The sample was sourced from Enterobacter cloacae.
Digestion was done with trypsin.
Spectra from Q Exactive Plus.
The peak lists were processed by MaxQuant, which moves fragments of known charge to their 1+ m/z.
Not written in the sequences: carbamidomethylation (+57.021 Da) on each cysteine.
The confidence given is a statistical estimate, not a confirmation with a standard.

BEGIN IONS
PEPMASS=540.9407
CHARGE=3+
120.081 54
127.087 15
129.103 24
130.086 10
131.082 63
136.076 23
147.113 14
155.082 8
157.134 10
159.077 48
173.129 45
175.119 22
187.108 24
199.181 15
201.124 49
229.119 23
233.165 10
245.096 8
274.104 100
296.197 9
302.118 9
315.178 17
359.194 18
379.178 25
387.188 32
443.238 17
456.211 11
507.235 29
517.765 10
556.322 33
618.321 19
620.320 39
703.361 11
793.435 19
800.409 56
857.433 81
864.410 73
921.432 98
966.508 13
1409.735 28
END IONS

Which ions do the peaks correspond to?
y1 +R = 175.119, y3 +GM(+15.99) = 379.178, y4 +Q = 507.235, y5 +L = 620.320, y7 +PM(+15.99) = 864.410, y8 +G = 921.432, y9++ +I = 517.765, b2 +SA = 159.077, b3 +D = 274.104, b4 +L = 387.188, y3-CH4SO = 315.178, y4-CH4SO = 443.238, y5-CH4SO = 556.322, y6-CH4SO = 703.361, y7-CH4SO = 800.409, y8-CH4SO = 857.433, a2 = 131.082, a4 = 359.194, int(GP-CO) = 127.087, int(GP) = 155.082, int(IS-CO) = 173.129, int(IS) = 201.124, int(DL) = 229.119, int(PM(+15.99)) = 245.096, int(GPM(+15.99)) = 302.118

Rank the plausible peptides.
SADLISIGPM(+15.99)LQGM(+15.99)R
Reliability: 99%

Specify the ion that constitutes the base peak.
m/z 274.104 is b3: the first 3 residues (SAD), charge 1+.

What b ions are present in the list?
b2, b3 and b4.

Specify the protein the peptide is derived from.
Phosphate acetyltransferase (DN595_02365, A0AB37VNK8), residues 669 to 683; number of other genes with the same peptide: 8.

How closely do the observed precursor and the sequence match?
Against the calculated m/z of 540.9410, the error is -0.5 ppm.